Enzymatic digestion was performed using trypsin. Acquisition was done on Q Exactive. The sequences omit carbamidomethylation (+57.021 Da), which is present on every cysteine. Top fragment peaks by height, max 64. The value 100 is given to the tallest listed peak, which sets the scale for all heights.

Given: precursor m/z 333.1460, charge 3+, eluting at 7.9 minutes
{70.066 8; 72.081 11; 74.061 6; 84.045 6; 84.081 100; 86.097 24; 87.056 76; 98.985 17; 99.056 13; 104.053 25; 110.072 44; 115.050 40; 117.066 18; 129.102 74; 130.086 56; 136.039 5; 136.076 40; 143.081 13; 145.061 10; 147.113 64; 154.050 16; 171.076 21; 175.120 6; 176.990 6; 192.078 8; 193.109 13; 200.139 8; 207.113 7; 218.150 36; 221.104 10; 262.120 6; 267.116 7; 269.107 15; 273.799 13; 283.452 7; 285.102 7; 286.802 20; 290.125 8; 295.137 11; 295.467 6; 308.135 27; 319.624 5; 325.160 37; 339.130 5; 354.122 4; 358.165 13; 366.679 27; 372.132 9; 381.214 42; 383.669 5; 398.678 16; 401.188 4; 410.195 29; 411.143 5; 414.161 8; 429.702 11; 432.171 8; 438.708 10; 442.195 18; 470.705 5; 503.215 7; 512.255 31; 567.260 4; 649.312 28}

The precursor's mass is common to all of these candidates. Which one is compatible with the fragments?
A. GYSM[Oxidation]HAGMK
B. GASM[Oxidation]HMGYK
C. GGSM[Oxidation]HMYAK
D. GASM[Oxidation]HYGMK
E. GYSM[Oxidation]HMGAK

GGSM[Oxidation]HMYAK (C).

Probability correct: 99%
What each peak is: y1++ at 74.061, imm. K-NH3 at 84.081, a2 at 87.056, imm. M at 104.053, imm. H at 110.072, b2 at 115.050, internal-GS-CO at 117.066, y1-H2O at 129.102, y1-NH3 at 130.086, imm. Y at 136.076, internal-GS at 145.061, y1 at 147.113, y2-H2O at 200.139, y2 at 218.150, internal-HM at 269.107, internal-M[Oxidation]H at 285.102, y5++ at 325.160, internal-SM[Oxidation]H-H2O at 354.122, y6-CH4SO++ at 366.679, internal-SM[Oxidation]H at 372.132, y3 at 381.214, y6++ at 398.678, y7-CH4SO++ at 410.195, internal-HMY at 432.171, y8-CH4SO++ at 438.708, y7++ at 442.195, y8++ at 470.705, y4 at 512.255, y5 at 649.312